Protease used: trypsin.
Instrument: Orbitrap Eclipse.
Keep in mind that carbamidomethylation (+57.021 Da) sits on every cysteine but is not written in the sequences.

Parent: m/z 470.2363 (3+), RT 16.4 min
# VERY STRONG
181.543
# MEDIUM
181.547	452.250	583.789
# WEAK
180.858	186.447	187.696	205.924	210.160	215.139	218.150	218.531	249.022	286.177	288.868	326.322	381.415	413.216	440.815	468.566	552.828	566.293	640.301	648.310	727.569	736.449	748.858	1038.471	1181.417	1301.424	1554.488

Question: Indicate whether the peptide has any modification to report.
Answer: No, there is none to report.

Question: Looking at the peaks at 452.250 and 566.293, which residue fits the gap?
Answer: Observed difference: 114.043. Matching residue: asparagine (N). Residue mass: 114.043.

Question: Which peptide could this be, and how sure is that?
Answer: LEKDIDENAYAK
Probability: 0.99

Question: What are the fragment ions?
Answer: 583.789 is y10^2+; 452.250 is y4; 218.150 is y2; 648.310 is y11^2+; 566.293 is y5; 215.139 is a2; 1038.471 is y9

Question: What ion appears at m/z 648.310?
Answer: Ion y11^2+ is the peak at m/z 648.310: the last 11 residues (EKDIDENAYAK), charge 2+.